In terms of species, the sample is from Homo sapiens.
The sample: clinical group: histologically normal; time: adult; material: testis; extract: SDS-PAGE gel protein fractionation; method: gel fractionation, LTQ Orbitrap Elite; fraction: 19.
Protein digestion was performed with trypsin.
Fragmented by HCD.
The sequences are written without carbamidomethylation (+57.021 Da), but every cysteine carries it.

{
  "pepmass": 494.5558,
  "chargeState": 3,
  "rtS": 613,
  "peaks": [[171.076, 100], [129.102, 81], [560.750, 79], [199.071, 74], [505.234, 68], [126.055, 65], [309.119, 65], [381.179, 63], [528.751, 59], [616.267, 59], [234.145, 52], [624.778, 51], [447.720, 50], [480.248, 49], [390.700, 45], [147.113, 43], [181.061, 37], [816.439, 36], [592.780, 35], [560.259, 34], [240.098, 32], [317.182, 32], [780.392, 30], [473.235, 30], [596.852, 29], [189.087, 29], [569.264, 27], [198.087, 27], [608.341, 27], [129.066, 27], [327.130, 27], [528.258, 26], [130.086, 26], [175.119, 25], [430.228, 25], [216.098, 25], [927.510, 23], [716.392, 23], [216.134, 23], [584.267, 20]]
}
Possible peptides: {"ESQQDNGDKVM(ox)SK": "very strong"}
Error: -0.6 ppm
Source protein: Steroidogenic acute regulatory protein, mitochondrial (STAR, P49675)
Protein's organism: Homo sapiens
Residues whose order the peaks leave open: E1-Q3, G7-D8
Peak assignments: y1 = 147.113 | y2 = 234.145 | y3 = 381.179 | y4 = 480.248 | y5 = 608.341 | y7 = 780.392 | y7^2 = 390.700 | y8^2 = 447.720 | y9^2 = 505.234 | y10^2 = 569.264 | y1-H2O = 129.102 | y1-NH3 = 130.086 | y2-H2O = 216.134 | y3-CH4SO = 317.182 | y7-CH4SO = 716.392 | y9-CH4SO^2 = 473.235 | y10-H2O^2 = 560.259 | y10-NH3^2 = 560.750 | y11-NH3^2 = 624.778 | b2-H2O = 199.071 | b3-H2O = 327.130 | a2 = 189.087 | internal SQ-H2O = 198.087 | internal SQ = 216.098